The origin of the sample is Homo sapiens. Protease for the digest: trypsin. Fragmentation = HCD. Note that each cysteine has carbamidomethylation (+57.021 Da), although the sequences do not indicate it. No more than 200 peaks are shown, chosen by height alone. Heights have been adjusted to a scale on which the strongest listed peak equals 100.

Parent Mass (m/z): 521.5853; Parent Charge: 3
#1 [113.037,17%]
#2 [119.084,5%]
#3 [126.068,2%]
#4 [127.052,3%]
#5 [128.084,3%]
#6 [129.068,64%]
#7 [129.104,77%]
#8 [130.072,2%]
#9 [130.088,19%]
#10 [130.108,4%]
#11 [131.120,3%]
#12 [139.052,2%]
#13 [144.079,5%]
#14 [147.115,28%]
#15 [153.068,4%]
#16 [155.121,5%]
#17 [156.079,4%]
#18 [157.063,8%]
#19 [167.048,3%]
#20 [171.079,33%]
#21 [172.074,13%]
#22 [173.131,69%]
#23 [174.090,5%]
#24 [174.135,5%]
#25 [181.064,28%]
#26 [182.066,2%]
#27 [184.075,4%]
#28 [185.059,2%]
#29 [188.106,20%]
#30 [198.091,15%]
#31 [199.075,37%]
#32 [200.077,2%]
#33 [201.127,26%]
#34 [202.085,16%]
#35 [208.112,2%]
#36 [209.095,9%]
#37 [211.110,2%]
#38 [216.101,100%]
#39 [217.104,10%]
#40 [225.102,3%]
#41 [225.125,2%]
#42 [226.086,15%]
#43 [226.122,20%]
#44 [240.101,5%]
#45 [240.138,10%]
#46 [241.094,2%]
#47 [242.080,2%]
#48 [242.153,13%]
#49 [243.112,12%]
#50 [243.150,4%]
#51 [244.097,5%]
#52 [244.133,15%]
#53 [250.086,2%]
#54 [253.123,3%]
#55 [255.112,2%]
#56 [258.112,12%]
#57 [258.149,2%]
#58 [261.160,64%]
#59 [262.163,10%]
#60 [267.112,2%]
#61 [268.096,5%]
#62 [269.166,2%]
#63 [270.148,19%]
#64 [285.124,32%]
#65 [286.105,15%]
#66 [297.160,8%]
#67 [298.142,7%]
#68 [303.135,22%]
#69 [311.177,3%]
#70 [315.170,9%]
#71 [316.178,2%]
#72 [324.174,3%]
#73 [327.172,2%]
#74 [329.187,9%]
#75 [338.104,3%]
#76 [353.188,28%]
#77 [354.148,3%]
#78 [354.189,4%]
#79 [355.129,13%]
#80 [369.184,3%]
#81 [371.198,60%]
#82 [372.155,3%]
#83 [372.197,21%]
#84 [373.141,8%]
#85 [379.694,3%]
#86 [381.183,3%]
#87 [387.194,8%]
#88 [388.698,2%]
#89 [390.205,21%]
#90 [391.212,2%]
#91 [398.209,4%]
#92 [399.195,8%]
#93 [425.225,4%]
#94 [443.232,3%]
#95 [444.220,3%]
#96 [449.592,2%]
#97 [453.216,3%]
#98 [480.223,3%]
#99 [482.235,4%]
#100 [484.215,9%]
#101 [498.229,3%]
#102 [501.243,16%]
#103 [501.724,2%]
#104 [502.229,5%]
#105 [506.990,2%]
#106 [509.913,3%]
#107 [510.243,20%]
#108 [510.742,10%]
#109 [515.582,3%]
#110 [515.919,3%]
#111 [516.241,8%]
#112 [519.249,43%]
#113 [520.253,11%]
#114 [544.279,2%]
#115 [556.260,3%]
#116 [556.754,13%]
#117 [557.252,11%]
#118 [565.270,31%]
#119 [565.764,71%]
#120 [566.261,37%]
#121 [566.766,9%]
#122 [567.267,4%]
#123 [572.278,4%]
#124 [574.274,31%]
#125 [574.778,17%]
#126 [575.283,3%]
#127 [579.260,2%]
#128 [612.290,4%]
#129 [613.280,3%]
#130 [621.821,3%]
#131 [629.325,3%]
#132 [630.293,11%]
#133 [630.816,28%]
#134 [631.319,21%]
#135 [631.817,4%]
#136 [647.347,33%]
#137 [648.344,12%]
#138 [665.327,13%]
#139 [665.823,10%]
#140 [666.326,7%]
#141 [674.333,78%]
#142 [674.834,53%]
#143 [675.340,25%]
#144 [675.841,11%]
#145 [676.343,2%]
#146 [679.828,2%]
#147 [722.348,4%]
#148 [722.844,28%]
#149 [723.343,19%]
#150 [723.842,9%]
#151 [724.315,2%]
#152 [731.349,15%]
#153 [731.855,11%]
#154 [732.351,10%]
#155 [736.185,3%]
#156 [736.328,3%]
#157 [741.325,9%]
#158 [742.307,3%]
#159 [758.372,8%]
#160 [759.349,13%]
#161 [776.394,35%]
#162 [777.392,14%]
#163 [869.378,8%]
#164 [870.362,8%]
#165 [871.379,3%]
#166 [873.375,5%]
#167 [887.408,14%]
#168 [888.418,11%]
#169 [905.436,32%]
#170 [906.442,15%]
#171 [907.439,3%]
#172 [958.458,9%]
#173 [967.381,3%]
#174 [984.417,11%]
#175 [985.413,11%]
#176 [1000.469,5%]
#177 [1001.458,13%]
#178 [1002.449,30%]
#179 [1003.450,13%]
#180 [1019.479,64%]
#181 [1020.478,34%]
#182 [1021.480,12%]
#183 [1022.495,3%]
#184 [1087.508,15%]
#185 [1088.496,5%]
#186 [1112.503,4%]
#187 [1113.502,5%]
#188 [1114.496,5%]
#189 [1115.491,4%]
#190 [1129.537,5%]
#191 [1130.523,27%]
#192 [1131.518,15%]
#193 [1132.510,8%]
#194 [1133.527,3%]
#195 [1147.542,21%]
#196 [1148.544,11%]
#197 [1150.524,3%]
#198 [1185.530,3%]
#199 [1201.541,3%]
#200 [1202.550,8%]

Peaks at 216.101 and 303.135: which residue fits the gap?
Observed difference: 87.034. Matching residue: serine (S). Residue mass: 87.032.

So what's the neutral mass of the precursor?
1561.734 Da [(m/z − 1.00728) × 3].

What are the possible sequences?
#1 TNSLQNEEKEENK	0.99

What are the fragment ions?
147.12 y(1), 261.16 y(2), 390.21 y(3), 519.25 y(4), 647.35 y(5), 324.17 y(5)²⁺, 776.39 y(6), 388.70 y(6)²⁺, 905.44 y(7), 1019.48 y(8), 510.24 y(8)²⁺, 1147.54 y(9), 574.27 y(9)²⁺, 630.82 y(10)²⁺, 674.33 y(11)²⁺, 731.35 y(12)²⁺, 216.10 b(2), 303.14 b(3), 544.28 b(5), 129.10 y(1)-H2O, 130.09 y(1)-NH3, 243.15 y(2)-H2O, 244.13 y(2)-NH3, 372.20 y(3)-H2O, 501.24 y(4)-H2O, 315.17 y(5)-H2O²⁺, 379.69 y(6)-H2O²⁺, 444.22 y(7)-H2O²⁺, 1002.45 y(8)-NH3, 1129.54 y(9)-H2O, 1130.52 y(9)-NH3, 565.27 y(9)-H2O²⁺, 565.76 y(9)-NH3²⁺, 665.33 y(11)-H2O²⁺, 722.35 y(12)-H2O²⁺, 722.84 y(12)-NH3²⁺, 198.09 b(2)-H2O, 199.08 b(2)-NH3, 285.12 b(3)-H2O, 286.11 b(3)-NH3, 398.21 b(4)-H2O, 399.20 b(4)-NH3, 188.11 a(2), 515.58 parent-H2O³⁺, 515.92 parent-NH3³⁺, 173.13 internal-SL-CO, 174.09 internal-NS-CO, 184.08 internal-NS-H2O, 201.13 internal-SL, 202.09 internal-NS, 226.09 internal-NE-H2O, 240.14 internal-EK-H2O, 242.15 internal-LQ, 243.11 internal-QN, 244.10 internal-NE, 258.15 internal-EK, 311.18 internal-SLQ-H2O, 329.19 internal-SLQ, 354.15 internal-QNE-H2O, 355.13 internal-NEE-H2O, 369.18 internal-EEK-H2O, 372.16 internal-QNE, 373.14 internal-NEE, 387.19 internal-EEK, 443.23 internal-NSLQ, 516.24 internal-EEKE, 130.11 y(1)-H2O M+1, 174.14 internal-SL-CO M+1, 200.08 b(2)-NH3 M+1, 217.10 b(2) M+1, 262.16 y(2) M+1, 391.21 y(3) M+1, 510.74 y(8)²⁺ M+1, 520.25 y(4) M+1, 566.26 y(9)-NH3²⁺ M+1, 566.77 y(9)-NH3²⁺ M+2, 567.27 y(9)-NH3²⁺ M+3, 574.78 y(9)²⁺ M+1, 575.28 y(9)²⁺ M+2, 631.32 y(10)²⁺ M+1, 631.82 y(10)²⁺ M+2, 665.82 y(11)-H2O²⁺ M+1, 666.33 y(11)-H2O²⁺ M+2, 674.83 y(11)²⁺ M+1, 675.34 y(11)²⁺ M+2, 675.84 y(11)²⁺ M+3, 723.34 y(12)-NH3²⁺ M+1, 723.84 y(12)-NH3²⁺ M+2, 731.86 y(12)²⁺ M+1, 732.35 y(12)²⁺ M+2, 777.39 y(6) M+1, 906.44 y(7) M+1, 907.44 y(7) M+2, 1003.45 y(8)-NH3 M+1, 1020.48 y(8) M+1, 1021.48 y(8) M+2, 1131.52 y(9)-NH3 M+1, 1148.54 y(9) M+1

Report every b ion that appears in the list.
b2, b3 and b5.

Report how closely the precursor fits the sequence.
Against the calculated m/z of 521.5813, the error is +7.7 ppm.

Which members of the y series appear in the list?
y1, y2, y3, y4, y5, y6, y7, y8, y9, y10, y11 and y12.

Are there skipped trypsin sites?
After K9; 1 in total.